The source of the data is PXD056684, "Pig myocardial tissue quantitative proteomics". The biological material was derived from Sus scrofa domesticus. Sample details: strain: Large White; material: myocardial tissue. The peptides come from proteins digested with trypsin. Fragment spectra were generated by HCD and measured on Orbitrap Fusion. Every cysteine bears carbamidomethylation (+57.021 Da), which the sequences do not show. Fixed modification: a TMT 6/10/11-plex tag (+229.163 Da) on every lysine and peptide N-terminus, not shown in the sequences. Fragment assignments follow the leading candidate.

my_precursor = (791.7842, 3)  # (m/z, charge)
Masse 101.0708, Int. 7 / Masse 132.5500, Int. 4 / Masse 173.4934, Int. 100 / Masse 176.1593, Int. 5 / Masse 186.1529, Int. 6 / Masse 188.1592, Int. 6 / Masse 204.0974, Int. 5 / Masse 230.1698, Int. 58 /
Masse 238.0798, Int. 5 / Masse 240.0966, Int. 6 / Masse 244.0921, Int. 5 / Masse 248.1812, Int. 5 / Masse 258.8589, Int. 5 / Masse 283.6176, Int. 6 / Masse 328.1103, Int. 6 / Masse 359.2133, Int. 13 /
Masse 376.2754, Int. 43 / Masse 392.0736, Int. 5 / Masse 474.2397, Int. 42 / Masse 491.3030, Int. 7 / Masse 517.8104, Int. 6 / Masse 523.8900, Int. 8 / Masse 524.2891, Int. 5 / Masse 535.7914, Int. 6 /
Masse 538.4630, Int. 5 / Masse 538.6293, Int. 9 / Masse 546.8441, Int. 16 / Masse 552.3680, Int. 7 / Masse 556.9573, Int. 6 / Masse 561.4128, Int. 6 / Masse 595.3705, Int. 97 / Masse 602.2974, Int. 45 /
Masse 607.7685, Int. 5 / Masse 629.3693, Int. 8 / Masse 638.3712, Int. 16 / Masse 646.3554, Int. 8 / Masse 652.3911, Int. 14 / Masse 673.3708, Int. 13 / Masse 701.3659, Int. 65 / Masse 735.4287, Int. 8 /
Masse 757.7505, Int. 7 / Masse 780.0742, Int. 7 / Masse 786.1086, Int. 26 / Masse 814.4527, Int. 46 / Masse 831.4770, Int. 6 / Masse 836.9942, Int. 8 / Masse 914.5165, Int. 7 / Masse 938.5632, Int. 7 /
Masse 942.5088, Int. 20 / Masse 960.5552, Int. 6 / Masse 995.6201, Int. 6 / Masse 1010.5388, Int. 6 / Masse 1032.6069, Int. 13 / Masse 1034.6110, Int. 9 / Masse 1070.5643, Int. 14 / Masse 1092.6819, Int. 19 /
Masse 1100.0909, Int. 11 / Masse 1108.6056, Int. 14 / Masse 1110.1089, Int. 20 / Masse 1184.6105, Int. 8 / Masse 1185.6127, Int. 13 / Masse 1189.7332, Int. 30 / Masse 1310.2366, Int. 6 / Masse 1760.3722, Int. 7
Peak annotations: 376.2754 is y1 | 491.3030 is y2 | 638.3712 is y3 | 995.6201 is y4 | 1092.6819 is y5 | 546.8441 is y5++ | 1189.7332 is y6 | 595.3705 is y6++ | 652.3911 is y7++ | 836.9942 is y10++ | 359.2133 is b1 | 474.2397 is b2 | 602.2974 is b3 | 701.3659 is b4 | 814.4527 is b5 | 942.5088 is b6 | 1070.5643 is b7 | 1184.6105 is b8 | 673.3708 is a4 | 914.5165 is a6 | 786.1086 is parent-NH3+++ | 244.0921 is internal DQ | 552.3680 is internal PPK | 101.0708 is immonium Q | 230.1698 is intact tag
Top hit: EDQVLQQNPPKFDK - 99%
Mods: only the fixed ones
Elemental formula: C98[13C]12H176N23[15N]3O31
Explained intensity: 63%
Bond coverage: 13 of 13
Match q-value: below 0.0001
Precursor neutral mass: 2372.331 Da
Stretches of unproven order: none